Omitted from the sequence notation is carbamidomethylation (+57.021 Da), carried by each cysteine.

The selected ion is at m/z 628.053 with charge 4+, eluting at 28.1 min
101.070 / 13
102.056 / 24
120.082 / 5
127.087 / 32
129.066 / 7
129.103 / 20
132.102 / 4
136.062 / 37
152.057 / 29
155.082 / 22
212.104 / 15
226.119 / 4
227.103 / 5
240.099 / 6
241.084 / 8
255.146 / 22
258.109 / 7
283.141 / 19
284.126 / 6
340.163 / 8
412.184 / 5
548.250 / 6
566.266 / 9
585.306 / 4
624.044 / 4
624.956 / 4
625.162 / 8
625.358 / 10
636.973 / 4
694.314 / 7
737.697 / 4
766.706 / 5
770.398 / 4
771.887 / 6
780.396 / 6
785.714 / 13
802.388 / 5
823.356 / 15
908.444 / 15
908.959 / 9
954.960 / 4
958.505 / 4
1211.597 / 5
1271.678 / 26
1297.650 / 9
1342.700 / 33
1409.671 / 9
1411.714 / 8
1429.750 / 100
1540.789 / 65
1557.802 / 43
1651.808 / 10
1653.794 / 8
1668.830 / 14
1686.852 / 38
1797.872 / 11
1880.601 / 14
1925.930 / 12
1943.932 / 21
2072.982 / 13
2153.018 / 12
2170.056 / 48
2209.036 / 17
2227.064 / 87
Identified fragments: 132.102 y1; 802.388 y7; 958.505 y8; 1271.678 y11; 1342.700 y12; 1429.750 y13; 1557.802 y14; 1686.852 y15; 908.444 y16++; 1943.932 y17; 2072.982 y18; 2170.056 y19; 2227.064 y20; 766.706 y21+++; 785.714 y22+++; 155.082 b2; 212.104 b3; 283.141 b4; 340.163 b5; 566.266 b7; 694.314 b8; 823.356 b9; 1411.714 y13-H2O; 1540.789 y14-NH3; 770.398 y14-H2O++; 1668.830 y15-H2O; 1797.872 y16-H2O; 1925.930 y17-H2O; 2153.018 y19-NH3; 2209.036 y20-H2O; 548.250 b7-H2O; 127.087 a2; 255.146 a4; 129.066 int GA; 226.119 int PGA; 227.103 int PE; 240.099 int EQ-H2O; 258.109 int EQ; 284.126 int GPE; 412.184 int GPEQ; 101.070 imm Q; 102.056 imm E
Hits:
1. GPGAGPEQEEQSAGQKRPSKNDEL (very strong)
Modified residues: none | Monoisotopic mass: 2508.1841 Da | Explained intensity: 79% | Cleavages seen: 15 of 23 | Protein match: Hypoxia up-regulated protein 1 (Hyou1, Q9JKR6) | Location: 976-999 | Organism: Mus musculus | Neutral mass: 2508.183 Da

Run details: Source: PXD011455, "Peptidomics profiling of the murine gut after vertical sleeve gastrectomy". The sample under study is from Mus musculus. Conditions of this sample: extract: 80% acetonitrile supernatant, HLB solid phase extraction, reduced and alkylated peptides. Was there a digestion step? No, the peptides were measured without protease treatment. Acquisition instrument: Q Exactive.